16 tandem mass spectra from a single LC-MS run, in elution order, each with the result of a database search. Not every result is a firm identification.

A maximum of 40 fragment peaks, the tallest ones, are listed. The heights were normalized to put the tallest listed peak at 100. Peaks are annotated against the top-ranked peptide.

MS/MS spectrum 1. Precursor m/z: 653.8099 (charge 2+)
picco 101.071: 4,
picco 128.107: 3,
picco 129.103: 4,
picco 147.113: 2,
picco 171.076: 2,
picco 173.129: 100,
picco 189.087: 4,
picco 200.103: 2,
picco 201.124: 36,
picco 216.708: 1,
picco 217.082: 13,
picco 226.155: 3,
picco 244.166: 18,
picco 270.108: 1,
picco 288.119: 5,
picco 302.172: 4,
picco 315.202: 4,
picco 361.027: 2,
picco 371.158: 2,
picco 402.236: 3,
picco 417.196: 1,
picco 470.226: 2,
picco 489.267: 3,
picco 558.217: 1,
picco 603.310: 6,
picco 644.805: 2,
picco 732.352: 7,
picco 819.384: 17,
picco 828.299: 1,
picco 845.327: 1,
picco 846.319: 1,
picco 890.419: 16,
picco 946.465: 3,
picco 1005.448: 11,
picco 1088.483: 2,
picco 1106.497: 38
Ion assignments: 147.113 -> y(1) +K, 244.166 -> y(2) +P, 315.202 -> y(3) +A, 402.236 -> y(4) +S, 489.267 -> y(5) +S, 603.310 -> y(6) +N, 732.352 -> y(7) +E, 819.384 -> y(8) +S, 890.419 -> y(9) +A, 1005.448 -> y(10) +D, 1106.497 -> y(11) +T, 201.124 -> b(2) +TV, 302.172 -> b(3) +T, 417.196 -> b(4) +D, 129.103 -> y(1)-H2O, 226.155 -> y(2)-H2O, 1088.483 -> y(11)-H2O, 470.226 -> b(5)-H2O, 173.129 -> a(2), 644.805 -> precursor-H2O^2, 189.087 -> int(TD-CO), 217.082 -> int(TD), 270.108 -> int(TDA-H2O), 288.119 -> int(TDA)
Peptide: TVTDASENSSAPK (confidence 0.99)

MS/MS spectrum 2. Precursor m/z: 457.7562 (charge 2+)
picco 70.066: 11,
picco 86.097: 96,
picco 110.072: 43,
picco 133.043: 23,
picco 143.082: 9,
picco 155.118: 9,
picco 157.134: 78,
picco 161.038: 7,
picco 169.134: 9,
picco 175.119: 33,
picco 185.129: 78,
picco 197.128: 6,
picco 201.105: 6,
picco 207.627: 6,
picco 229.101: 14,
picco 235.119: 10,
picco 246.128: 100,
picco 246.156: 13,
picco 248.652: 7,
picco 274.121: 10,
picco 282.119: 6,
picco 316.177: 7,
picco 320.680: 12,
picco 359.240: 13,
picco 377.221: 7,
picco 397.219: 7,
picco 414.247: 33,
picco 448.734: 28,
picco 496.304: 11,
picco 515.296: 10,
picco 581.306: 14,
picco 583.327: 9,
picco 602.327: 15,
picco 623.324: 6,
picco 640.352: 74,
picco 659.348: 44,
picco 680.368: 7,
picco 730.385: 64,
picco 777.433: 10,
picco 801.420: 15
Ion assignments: 175.119 -> y(1) +R, 246.156 -> y(2) +A, 659.348 -> y(6), 730.385 -> y(7) +A, 801.420 -> y(8) +A, 185.129 -> b(2) +LA, 157.134 -> a(2), 143.082 -> int(AA), 86.097 -> immonium L/I
Peptide: LAAQVADAR (confidence 0.90) / LAGQVEAAR (confidence 0.10)
The evidence is split between these peptides.

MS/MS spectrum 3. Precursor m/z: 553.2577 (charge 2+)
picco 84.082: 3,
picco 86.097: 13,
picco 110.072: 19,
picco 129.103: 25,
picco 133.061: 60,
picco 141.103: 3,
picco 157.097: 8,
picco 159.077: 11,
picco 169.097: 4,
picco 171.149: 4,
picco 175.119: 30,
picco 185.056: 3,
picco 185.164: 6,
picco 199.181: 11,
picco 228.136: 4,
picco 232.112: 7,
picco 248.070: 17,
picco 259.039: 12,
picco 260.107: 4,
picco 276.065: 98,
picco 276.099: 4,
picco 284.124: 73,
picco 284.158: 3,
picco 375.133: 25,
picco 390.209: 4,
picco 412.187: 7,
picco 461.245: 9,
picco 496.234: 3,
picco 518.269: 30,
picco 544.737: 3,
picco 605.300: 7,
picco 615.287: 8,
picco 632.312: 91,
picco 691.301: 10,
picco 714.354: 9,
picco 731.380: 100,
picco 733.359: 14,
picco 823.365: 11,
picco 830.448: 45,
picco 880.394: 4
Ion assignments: 175.119 -> y(1) +R, 390.209 -> y(3) +NT, 461.245 -> y(4) +A, 518.269 -> y(5) +G, 632.312 -> y(6) +N, 731.380 -> y(7) +V, 830.448 -> y(8) +V, 276.065 -> b(2) +DC[+57.0215], 375.133 -> b(3) +V, 615.287 -> y(6)-NH3, 714.354 -> y(7)-NH3, 248.070 -> a(2), 232.112 -> int(C[+57.0215]V-CO), 260.107 -> int(C[+57.0215]V)
Peptide: DC[+57.0215]VVNGANTR (confidence 0.99)

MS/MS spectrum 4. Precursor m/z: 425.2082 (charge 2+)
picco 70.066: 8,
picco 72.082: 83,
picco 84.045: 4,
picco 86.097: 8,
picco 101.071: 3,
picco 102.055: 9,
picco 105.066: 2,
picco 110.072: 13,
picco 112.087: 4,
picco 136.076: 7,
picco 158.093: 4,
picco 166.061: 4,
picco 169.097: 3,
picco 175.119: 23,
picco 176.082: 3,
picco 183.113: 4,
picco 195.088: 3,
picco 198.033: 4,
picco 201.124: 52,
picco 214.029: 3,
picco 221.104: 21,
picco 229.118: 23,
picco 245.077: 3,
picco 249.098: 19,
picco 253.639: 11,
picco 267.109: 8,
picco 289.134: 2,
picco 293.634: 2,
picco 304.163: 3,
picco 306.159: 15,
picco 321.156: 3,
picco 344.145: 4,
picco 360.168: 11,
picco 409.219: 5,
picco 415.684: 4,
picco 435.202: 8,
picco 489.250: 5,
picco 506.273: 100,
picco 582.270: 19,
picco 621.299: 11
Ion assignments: 175.119 -> y(1) +R, 409.219 -> y(3) +AY, 506.273 -> y(4) +P, 253.639 -> y(4)^2, 621.299 -> y(5) +D, 229.118 -> b(2) +VE, 344.145 -> b(3) +D, 158.093 -> y(1)-NH3, 321.156 -> y(2)-NH3, 489.250 -> y(4)-NH3, 201.124 -> a(2), 169.097 -> int(PA), 245.077 -> int(ED), 70.066 -> immonium P, 72.082 -> immonium V, 84.045 -> immonium E-H2O, 102.055 -> immonium E, 112.087 -> immonium R-NH3, 136.076 -> immonium Y
Peptide: VEDPAYR (confidence 0.98)

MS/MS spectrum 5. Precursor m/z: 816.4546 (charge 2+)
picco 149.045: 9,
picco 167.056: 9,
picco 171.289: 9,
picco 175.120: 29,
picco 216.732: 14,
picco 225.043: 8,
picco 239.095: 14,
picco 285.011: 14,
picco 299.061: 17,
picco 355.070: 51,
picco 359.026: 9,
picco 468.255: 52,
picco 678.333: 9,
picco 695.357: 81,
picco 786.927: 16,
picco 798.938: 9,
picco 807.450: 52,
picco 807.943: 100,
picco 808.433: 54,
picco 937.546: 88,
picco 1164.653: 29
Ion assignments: 175.120 -> y(1) +R, 695.357 -> y(6), 1164.653 -> y(10), 468.255 -> b(4), 937.546 -> b(8), 678.333 -> y(6)-NH3, 807.450 -> precursor-H2O^2, 807.943 -> precursor-NH3^2
Peptide: RPVDLKIDQPHSAR (confidence 0.60)

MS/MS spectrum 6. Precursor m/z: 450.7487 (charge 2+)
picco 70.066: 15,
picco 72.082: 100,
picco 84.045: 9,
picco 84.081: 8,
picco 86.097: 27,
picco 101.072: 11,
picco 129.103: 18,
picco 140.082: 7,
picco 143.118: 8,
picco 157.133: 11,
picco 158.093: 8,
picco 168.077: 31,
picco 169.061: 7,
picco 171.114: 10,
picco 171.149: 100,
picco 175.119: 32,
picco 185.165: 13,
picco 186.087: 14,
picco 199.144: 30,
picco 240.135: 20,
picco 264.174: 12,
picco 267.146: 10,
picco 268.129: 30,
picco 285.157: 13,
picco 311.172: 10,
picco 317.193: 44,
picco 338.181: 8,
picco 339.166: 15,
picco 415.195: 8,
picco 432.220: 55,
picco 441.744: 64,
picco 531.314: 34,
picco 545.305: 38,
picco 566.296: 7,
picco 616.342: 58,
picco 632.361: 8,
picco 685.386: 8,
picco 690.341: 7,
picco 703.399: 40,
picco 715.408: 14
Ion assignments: 175.119 -> y(1) +R, 317.193 -> y(3) +AA, 432.220 -> y(4) +D, 545.305 -> y(5) +L, 616.342 -> y(6) +A, 715.408 -> y(7) +V, 186.087 -> b(2) +QG, 285.157 -> b(3) +V, 415.195 -> y(4)-NH3, 168.077 -> b(2)-H2O, 169.061 -> b(2)-NH3, 267.146 -> b(3)-H2O, 268.129 -> b(3)-NH3, 338.181 -> b(4)-H2O, 339.166 -> b(4)-NH3, 566.296 -> b(6)-H2O, 101.072 -> a(1), 158.093 -> a(2), 441.744 -> precursor-H2O^2, 143.118 -> int(VA-CO), 171.114 -> int(VA), 72.082 -> immonium V, 84.045 -> immonium Q-NH3, 86.097 -> immonium L/I
Peptide: QGVALDAAR (confidence 0.99)

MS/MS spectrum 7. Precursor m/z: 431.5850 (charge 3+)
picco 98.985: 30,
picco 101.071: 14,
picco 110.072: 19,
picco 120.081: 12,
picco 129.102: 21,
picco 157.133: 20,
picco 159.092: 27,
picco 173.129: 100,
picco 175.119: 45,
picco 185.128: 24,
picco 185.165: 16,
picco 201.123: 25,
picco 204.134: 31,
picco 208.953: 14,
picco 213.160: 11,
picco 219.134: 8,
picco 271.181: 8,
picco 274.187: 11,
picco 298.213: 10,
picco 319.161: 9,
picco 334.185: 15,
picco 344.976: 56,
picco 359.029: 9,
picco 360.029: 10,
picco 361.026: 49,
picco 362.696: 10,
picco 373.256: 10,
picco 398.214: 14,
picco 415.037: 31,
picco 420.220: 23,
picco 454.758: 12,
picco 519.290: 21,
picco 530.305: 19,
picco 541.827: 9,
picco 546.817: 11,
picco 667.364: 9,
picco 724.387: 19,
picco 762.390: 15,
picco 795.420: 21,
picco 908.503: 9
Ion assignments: 175.119 -> y(1) +R, 530.305 -> y(5), 667.364 -> y(6) +H, 334.185 -> y(6)^2, 724.387 -> y(7) +G, 362.696 -> y(7)^2, 795.420 -> y(8) +A, 398.214 -> y(8)^2, 908.503 -> y(9) +L, 454.758 -> y(9)^2, 546.817 -> y(11)^2 +AL, 201.123 -> b(2) +TV, 173.129 -> a(2), 298.213 -> int(ALL), 101.071 -> immonium Q, 110.072 -> immonium H
Peptide: TVALLAGHGVQAR (confidence 0.99)

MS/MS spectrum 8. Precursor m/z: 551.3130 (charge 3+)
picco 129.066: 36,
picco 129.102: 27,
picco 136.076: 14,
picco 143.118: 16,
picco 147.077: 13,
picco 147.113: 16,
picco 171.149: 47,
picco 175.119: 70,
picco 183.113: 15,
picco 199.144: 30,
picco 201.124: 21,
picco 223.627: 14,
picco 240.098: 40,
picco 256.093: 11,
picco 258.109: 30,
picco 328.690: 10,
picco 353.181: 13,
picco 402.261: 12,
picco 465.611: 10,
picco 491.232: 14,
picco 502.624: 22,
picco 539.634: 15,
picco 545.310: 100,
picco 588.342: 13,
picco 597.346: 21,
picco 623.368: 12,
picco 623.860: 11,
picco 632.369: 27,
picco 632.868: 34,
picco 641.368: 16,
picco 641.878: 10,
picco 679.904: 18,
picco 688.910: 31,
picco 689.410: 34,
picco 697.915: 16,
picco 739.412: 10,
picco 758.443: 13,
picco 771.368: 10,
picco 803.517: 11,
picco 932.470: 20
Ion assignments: 175.119 -> y(1) +R, 223.627 -> y(3)^2 +RD, 641.368 -> y(11)^2, 697.915 -> y(12)^2 +L, 465.611 -> y(12)^3, 258.109 -> b(2) +EQ, 739.412 -> b(13)^2, 597.346 -> y(10)-NH3^2, 632.369 -> y(11)-H2O^2, 688.910 -> y(12)-H2O^2, 240.098 -> b(2)-H2O, 353.181 -> b(3)-H2O, 545.310 -> precursor-H2O^3, 632.868 -> y(11)-H2O^2 isotope, 689.410 -> y(12)-H2O^2 isotope
Peptide: EQLAALRPVLDRDR (confidence 0.90)

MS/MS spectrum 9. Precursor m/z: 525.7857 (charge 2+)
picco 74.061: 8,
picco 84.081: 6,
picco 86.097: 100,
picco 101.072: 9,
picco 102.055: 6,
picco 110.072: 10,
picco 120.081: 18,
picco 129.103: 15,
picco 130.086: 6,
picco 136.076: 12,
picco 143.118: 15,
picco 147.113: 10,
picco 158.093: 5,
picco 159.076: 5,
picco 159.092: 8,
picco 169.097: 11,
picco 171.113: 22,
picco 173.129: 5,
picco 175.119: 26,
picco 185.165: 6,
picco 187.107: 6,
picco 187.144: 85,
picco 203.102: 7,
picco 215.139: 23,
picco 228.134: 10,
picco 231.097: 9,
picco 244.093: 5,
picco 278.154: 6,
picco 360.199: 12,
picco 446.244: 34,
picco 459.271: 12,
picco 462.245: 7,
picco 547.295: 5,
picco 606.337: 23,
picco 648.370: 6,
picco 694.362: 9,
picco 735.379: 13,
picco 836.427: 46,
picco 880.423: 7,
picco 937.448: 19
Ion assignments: 175.119 -> y(1) +R, 360.199 -> y(3) +GQ, 459.271 -> y(4) +V, 606.337 -> y(5) +F, 735.379 -> y(6) +E, 836.427 -> y(7) +T, 215.139 -> b(2) +TL, 158.093 -> y(1)-NH3, 74.061 -> a(1), 187.144 -> a(2), 203.102 -> int(TE-CO), 231.097 -> int(TE), 86.097 -> immonium L/I, 101.072 -> immonium Q, 102.055 -> immonium E, 120.081 -> immonium F
Peptide: TLTEFVGQR (confidence 0.90)
Probably co-isolated: LGGEFTPAMK [z=2] - 147.113 -> y(1), 171.113 -> b(2), 228.134 -> b(3), 278.154 -> y(2), 446.244 -> y(4), 694.362 -> y(6), 880.423 -> y(8), 937.448 -> y(9)

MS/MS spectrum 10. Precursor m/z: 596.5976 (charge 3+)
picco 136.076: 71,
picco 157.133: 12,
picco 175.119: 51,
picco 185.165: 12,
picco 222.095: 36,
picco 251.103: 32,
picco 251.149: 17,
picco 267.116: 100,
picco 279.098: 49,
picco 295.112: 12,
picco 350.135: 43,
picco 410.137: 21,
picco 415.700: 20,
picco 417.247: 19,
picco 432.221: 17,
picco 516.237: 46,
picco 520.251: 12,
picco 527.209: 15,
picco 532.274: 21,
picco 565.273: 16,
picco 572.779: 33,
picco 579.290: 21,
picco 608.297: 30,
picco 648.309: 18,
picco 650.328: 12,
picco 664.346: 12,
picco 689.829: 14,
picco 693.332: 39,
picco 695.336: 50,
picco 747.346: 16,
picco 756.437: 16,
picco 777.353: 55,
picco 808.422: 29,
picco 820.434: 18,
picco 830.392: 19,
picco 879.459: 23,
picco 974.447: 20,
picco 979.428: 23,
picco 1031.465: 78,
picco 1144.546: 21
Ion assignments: 175.119 -> y(1) +R, 432.221 -> y(4) +AAD, 579.290 -> y(5) +F, 693.332 -> y(6) +N, 830.392 -> y(7) +H, 415.700 -> y(7)^2, 974.447 -> y(9) +GS, 1031.465 -> y(10) +G, 516.237 -> y(10)^2, 1144.546 -> y(11) +L, 572.779 -> y(11)^2, 608.297 -> y(12)^2 +A, 689.829 -> y(13)^2 +Y, 747.346 -> y(14)^2 +D, 295.112 -> b(2) +MY, 410.137 -> b(3) +D, 267.116 -> a(2), 251.103 -> int(YD-CO), 279.098 -> int(YD), 350.135 -> int(DYA), 136.076 -> immonium Y
Peptide: MYDYALGGSHNFAADR (confidence 0.99)
Probably co-isolated: HLPDGQEMAIYDAAQK [z=3] - 251.149 -> b(2), 417.247 -> y(4), 520.251 -> b(5), 532.274 -> y(5), 648.309 -> b(6), 695.336 -> y(6), 777.353 -> b(7), 808.422 -> y(7), 879.459 -> y(8), 979.428 -> b(9)

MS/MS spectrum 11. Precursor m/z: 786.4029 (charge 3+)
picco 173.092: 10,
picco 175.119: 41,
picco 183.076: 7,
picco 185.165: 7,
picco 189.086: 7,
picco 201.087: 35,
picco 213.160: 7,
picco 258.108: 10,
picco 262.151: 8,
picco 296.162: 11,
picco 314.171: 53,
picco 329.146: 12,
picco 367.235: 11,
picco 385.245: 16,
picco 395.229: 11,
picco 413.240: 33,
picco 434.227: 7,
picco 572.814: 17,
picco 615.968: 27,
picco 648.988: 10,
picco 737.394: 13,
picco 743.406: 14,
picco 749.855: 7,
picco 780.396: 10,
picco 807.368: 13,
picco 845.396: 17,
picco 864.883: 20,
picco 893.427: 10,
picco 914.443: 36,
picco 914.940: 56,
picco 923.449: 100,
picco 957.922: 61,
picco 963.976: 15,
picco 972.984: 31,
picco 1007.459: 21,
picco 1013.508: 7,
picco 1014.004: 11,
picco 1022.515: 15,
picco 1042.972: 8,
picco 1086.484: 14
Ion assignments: 175.119 -> y(1) +R, 572.814 -> y(10)^2, 737.394 -> y(13)^2 +LTD, 923.449 -> y(16)^2 +PC[+57.0215]D, 972.984 -> y(17)^2 +V, 1022.515 -> y(18)^2 +V, 201.087 -> b(2) +EA, 314.171 -> b(3) +L, 413.240 -> b(4) +V, 914.443 -> y(16)-H2O^2, 914.940 -> y(16)-NH3^2, 963.976 -> y(17)-H2O^2, 1013.508 -> y(18)-H2O^2, 183.076 -> b(2)-H2O, 296.162 -> b(3)-H2O, 395.229 -> b(4)-H2O, 173.092 -> a(2), 385.245 -> a(4), 780.396 -> precursor-H2O^3, 185.165 -> int(LV-CO), 213.160 -> int(LV), 1014.004 -> y(18)-H2O^2 isotope
Peptide: EALVVPC[+57.0215]DLTDRESVEAAARR (confidence 0.90)

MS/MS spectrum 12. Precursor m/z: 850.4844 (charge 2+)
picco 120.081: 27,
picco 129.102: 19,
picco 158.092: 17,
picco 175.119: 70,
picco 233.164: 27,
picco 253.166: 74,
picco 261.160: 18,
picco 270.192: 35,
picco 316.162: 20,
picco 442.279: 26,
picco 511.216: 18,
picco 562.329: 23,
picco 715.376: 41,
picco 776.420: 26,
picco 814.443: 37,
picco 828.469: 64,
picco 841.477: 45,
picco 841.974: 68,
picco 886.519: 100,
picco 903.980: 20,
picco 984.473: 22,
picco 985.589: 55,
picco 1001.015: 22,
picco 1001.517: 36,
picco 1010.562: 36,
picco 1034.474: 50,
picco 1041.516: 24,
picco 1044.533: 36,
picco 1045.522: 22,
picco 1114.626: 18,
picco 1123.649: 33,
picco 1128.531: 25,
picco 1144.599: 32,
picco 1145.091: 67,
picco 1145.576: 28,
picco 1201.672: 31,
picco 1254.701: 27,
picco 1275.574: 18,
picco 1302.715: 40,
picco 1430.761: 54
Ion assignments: 175.119 -> y(1) +R, 886.519 -> y(8), 985.589 -> y(9) +V, 1114.626 -> y(10) +E, 1201.672 -> y(11) +S, 1302.715 -> y(12) +T, 1430.761 -> y(13) +Q, 270.192 -> b(2) +LR, 715.376 -> b(6), 814.443 -> b(7) +V, 1010.562 -> b(9) +PV, 1123.649 -> b(10) +I, 562.329 -> b(10)^2, 1254.701 -> b(11) +M, 158.092 -> y(1)-NH3, 316.162 -> y(3)-NH3, 253.166 -> b(2)-NH3, 841.477 -> precursor-H2O^2, 841.974 -> precursor-NH3^2
Peptide: LRQTSEVPVIMLTGR (confidence 0.90)

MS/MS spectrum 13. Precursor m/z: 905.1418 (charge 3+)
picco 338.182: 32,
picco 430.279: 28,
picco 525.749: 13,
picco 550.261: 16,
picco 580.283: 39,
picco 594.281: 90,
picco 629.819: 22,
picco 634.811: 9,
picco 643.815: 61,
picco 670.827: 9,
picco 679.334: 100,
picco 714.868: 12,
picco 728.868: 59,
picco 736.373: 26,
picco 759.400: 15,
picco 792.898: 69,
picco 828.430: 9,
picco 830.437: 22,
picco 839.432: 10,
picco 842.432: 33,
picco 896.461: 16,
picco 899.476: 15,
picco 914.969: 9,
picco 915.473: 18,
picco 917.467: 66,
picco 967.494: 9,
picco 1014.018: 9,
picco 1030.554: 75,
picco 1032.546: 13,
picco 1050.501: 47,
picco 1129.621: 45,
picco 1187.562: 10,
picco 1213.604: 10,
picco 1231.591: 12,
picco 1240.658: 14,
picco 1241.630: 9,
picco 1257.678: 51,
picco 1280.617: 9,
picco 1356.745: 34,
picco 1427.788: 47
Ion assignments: 430.279 -> y(4), 759.400 -> y(7) +DVD, 830.437 -> y(8) +A, 917.467 -> y(9) +S, 1030.554 -> y(10) +I, 1129.621 -> y(11) +V, 1257.678 -> y(12) +Q, 1356.745 -> y(13) +V, 1427.788 -> y(14) +A, 736.373 -> b(6), 1050.501 -> b(10), 525.749 -> b(10)^2, 1187.562 -> b(11) +H, 594.281 -> b(11)^2, 643.815 -> b(12)^2 +V, 679.334 -> b(13)^2 +A, 728.868 -> b(14)^2 +V, 792.898 -> b(15)^2 +Q, 842.432 -> b(16)^2 +V, 1240.658 -> y(12)-NH3, 634.811 -> b(12)-H2O^2, 670.827 -> b(13)-NH3^2
Peptide: VRDHLDAGADHVAVQVISADVDLAAR (confidence 0.90)

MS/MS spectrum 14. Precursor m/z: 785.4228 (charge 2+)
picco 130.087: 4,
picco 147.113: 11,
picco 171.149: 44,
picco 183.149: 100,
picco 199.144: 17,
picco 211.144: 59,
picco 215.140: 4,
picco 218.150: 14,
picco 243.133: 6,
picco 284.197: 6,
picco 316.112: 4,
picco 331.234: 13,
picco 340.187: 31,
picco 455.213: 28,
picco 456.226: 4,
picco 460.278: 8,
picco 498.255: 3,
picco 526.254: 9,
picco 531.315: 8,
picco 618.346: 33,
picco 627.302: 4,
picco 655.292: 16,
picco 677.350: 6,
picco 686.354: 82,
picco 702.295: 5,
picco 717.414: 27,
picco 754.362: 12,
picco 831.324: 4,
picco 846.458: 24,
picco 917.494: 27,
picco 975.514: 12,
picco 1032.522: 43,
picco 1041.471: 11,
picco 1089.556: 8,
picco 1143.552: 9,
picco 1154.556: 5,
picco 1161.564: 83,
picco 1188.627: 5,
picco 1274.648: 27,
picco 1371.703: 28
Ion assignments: 147.113 -> y(1) +K, 218.150 -> y(2) +A, 331.234 -> y(3) +L, 460.278 -> y(4) +E, 531.315 -> y(5) +A, 618.346 -> y(6) +S, 717.414 -> y(7) +V, 846.458 -> y(8) +E, 917.494 -> y(9) +A, 1032.522 -> y(10) +D, 1161.564 -> y(11) +E, 1274.648 -> y(12) +L, 1371.703 -> y(13) +P, 686.354 -> y(13)^2, 199.144 -> b(2) +VV, 130.087 -> y(1)-NH3, 1143.552 -> y(11)-H2O, 677.350 -> y(13)-H2O^2, 171.149 -> a(2), 183.149 -> int(PL-CO), 211.144 -> int(PL), 215.140 -> int(LE-CO), 243.133 -> int(LE), 316.112 -> int(EDA), 340.187 -> int(PLE), 455.213 -> int(PLED), 526.254 -> int(PLEDA), 655.292 -> int(PLEDAE)
Peptide: VVPLEDAEVSAELAK (confidence 0.99)

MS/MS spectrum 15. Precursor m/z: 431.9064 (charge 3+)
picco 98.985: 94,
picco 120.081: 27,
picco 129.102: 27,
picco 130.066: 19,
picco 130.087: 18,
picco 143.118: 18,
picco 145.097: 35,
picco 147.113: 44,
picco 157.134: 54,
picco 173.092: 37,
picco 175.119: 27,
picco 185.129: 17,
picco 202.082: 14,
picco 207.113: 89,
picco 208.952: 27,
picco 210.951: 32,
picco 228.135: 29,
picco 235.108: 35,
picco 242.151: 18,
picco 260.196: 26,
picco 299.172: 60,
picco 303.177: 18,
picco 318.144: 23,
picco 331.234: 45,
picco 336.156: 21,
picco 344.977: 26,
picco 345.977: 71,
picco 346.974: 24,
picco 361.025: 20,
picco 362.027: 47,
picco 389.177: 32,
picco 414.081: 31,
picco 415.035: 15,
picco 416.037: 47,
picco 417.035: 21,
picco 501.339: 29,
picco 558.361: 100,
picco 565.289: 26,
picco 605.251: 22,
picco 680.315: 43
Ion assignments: 147.113 -> y(1) +K, 260.196 -> y(2) +I, 331.234 -> y(3) +A, 501.339 -> y(5) +GI, 558.361 -> y(6) +G, 235.108 -> b(2) +SF, 336.156 -> b(3) +T, 129.102 -> y(1)-H2O, 130.087 -> y(1)-NH3, 318.144 -> b(3)-H2O, 605.251 -> b(6)-H2O, 207.113 -> a(2), 228.135 -> int(LGG), 242.151 -> int(GIA), 299.172 -> int(GGIA), 120.081 -> immonium F
Peptide: SFTATDLGGIAIK (confidence 0.99)

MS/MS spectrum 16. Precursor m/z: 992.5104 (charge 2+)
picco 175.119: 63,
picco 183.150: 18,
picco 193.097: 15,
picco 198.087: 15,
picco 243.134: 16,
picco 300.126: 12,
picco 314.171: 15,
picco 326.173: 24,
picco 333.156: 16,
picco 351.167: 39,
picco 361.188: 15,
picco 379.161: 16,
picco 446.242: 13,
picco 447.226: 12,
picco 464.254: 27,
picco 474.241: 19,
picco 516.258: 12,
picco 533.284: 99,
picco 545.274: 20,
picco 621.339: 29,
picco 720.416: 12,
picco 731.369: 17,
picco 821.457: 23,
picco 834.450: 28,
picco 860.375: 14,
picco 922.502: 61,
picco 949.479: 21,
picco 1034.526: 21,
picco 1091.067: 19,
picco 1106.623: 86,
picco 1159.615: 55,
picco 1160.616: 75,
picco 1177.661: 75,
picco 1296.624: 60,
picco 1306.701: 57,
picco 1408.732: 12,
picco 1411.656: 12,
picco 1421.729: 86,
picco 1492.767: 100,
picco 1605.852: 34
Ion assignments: 175.119 -> y(1) +R, 361.188 -> y(3) +AD, 621.339 -> y(5) +FL, 821.457 -> y(7) +TV, 922.502 -> y(8) +T, 1106.623 -> y(10) +IA, 1177.661 -> y(11) +A, 1306.701 -> y(12) +E, 1421.729 -> y(13) +D, 1492.767 -> y(14) +A, 1605.852 -> y(15) +L, 379.161 -> b(4), 198.087 -> b(3)-H2O, 474.241 -> b(5)-H2O, 545.274 -> b(6)-H2O, 860.375 -> b(9)-H2O, 351.167 -> a(4), 314.171 -> int(EAI), 447.226 -> int(FLAD)
Peptide: GTGYLADEAIATTVFLADR (confidence 0.90)
Probably co-isolated: NGQEFDTTWGTGQAATFPLDSTIPGFGR [z=3] - 533.284 -> y(5), 834.450 -> y(8), 949.479 -> y(9), 1159.615 -> y(11)

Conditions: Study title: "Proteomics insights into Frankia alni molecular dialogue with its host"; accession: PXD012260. This sample is of Frankia alni ACN14a origin. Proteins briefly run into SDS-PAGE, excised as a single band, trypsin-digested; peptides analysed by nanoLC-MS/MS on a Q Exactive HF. Sample conditions: strain: ACN14a. Cleavage enzyme: trypsin.